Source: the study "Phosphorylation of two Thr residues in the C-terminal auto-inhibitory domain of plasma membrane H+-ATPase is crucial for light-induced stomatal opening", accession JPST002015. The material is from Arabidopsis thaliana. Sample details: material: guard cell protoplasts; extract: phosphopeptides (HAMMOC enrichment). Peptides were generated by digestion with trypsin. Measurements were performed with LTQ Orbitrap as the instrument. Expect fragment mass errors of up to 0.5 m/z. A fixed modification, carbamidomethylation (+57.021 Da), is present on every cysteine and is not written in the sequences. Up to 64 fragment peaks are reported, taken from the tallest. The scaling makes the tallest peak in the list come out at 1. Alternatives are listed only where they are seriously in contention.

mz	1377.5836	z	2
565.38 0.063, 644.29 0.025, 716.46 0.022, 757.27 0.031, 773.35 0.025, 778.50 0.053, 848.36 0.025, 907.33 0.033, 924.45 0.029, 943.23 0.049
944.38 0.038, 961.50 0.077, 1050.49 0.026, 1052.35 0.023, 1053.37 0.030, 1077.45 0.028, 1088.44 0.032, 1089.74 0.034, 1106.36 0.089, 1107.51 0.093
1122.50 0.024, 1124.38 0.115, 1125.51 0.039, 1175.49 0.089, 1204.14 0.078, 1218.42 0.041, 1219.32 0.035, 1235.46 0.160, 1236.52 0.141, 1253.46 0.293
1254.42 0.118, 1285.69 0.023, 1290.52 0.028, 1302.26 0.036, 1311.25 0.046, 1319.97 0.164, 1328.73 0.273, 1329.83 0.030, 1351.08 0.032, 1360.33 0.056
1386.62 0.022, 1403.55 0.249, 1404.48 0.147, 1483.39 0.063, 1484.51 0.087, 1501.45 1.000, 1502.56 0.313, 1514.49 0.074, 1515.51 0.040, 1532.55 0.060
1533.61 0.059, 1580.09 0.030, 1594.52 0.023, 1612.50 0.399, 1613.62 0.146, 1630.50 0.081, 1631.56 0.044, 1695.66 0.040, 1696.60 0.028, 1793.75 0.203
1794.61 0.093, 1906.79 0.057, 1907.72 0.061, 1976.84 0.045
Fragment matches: y5 = 565.38, b7-H2O = 716.46, y7 = 778.50, b8 = 848.36, y8 = 907.33, b9 = 961.50, y10-H3PO4 = 1077.45, b10-H2O = 1106.36, b10-NH3 = 1107.51, b10 = 1124.38, b10 isotope = 1125.51, y10 = 1175.49, y21²⁺ = 1204.14, b11-H2O = 1235.46, b11 = 1253.46, b11 isotope = 1254.42, y22²⁺ = 1285.69, y11 = 1290.52, precursor-H3PO4²⁺ = 1328.73, y12-H2O = 1386.62, y13-H3PO4 = 1403.55, y13-H2O = 1483.39, y13-NH3 = 1484.51, y13 = 1501.45, y13 isotope = 1502.56, y14-H3PO4 = 1532.55, y14-H3PO4 isotope = 1533.61, y14-H2O = 1612.50, y14-H2O isotope = 1613.62, y14 = 1630.50, y14 isotope = 1631.56, y15-H3PO4 = 1695.66, y15-H3PO4 isotope = 1696.60, y15 = 1793.75, y15 isotope = 1794.61, y16 = 1906.79, y16 isotope = 1907.72, b17 = 1976.84
What it could be:
  ALYGESINLYEPNDS(ph)TENVDDSTK	50%
  ALYGESINLYEPNDST(ph)ENVDDSTK	50%